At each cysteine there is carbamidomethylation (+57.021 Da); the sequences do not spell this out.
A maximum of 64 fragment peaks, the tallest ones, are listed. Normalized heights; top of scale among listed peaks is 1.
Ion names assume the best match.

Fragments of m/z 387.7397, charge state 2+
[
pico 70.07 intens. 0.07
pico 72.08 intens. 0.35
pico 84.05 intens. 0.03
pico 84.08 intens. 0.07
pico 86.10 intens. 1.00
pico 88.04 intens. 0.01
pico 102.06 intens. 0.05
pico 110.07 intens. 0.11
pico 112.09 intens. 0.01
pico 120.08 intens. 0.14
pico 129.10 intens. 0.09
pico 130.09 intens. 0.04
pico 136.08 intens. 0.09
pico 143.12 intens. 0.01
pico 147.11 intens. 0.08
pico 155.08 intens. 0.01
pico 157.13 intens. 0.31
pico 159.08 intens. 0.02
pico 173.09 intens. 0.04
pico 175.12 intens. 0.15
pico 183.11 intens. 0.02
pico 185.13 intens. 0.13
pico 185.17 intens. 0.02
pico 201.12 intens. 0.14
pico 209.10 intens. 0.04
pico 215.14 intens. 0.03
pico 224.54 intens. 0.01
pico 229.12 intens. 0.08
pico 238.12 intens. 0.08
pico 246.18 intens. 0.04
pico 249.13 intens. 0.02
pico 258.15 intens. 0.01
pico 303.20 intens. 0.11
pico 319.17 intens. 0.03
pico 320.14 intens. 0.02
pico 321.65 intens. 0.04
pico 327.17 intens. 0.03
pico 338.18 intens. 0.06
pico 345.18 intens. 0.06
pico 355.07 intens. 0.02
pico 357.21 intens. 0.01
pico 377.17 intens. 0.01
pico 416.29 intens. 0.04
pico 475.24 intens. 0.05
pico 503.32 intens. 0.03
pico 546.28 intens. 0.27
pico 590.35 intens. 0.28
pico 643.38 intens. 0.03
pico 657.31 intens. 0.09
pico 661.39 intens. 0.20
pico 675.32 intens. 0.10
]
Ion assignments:
ion	m/z
immonium V	72.08
immonium K-NH3	84.08
immonium L/I	86.10
y(1)-H2O	129.10
y(1)-NH3	130.09
y(1)	147.11
a(2)	157.13
internal AS	159.08
internal SI-H2O	183.11
b(2)	185.13
internal SI	201.12
y(2)	246.18
internal SIG	258.15
y(3)	303.20
internal SSIG	345.18
internal SIGV	357.21
y(5)	503.32
y(6)	590.35
y(7)-H2O	643.38
y(7)	661.39
Assignment: LASSIGVK
Confidence: 99%
Mods: none
Theoretical neutral mass: 773.4647 Da
Error: +0.2 ppm
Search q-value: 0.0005
Measured neutral mass: 773.465 Da
Residues the ladder does not order: S4-I5

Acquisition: Sample organism: Sordaria macrospora. Recorded for this sample: material: mycelium; medium: Sordaria Westergaard's medium with 50 nM biotin and 40 mg/L arginine; time: 4 days growth; treatment: biotin boost 10 µM, 30 min; extract: biotin affinity purification (Strep-Tactin). Protease: trypsin. Tandem mass spectra were obtained on Q Exactive HF. Charge deconvolution was applied to those fragments whose charge was readable.